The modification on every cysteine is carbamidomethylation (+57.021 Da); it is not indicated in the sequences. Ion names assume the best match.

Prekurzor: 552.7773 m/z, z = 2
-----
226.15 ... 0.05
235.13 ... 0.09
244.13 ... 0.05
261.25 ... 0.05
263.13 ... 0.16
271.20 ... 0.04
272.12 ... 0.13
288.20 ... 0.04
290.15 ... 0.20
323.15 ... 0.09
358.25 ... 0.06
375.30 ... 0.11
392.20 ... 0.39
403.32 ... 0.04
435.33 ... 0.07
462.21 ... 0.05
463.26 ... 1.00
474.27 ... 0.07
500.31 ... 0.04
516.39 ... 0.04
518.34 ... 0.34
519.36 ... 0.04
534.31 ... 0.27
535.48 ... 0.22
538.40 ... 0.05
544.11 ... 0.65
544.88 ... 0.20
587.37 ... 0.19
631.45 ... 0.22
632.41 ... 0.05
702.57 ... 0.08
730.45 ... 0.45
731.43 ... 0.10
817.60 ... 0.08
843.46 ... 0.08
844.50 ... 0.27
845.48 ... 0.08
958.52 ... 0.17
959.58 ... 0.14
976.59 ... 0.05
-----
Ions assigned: 261.25 is y2 +NK | 474.27 is y4 +VN | 587.37 is y5 +I | 702.57 is y6 +D | 817.60 is y7 +D | 288.20 is b2 +MR | 403.32 is b3 +D | 518.34 is b4 +D | 631.45 is b5 +I | 730.45 is b6 +V | 844.50 is b7 +N | 958.52 is b8 +N | 244.13 is y2-NH3 | 358.25 is y3-NH3 | 271.20 is b2-NH3 | 500.31 is b4-H2O | 375.30 is y3 or a3 | 544.11 is p-H2O²⁺ | 519.36 is b4 iso1 | 632.41 is b5 iso1 | 731.43 is b6 iso1 | 845.48 is b7 iso1
Suggested sequence: MRDDIVNNK 0.99
Modified residues: none; Calculated mass: 1103.5393 Da; Explained intensity: 50%; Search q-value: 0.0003; From protein: Alpha-galactosidase (melA, O34645); Location: 292-300; Neutral mass: 1103.540 Da

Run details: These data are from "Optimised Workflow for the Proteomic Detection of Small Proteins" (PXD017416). The sample derives from Bacillus subtilis subsp. subtilis str. 168. The sample: strain: 168 trp+; material: cells; extract: trypsin digest; method: LTQ Orbitrap Elite, CID. Peptides were generated by digestion with trypsin. These are CID spectra. Fragment m/z values are accurate only to about 0.5.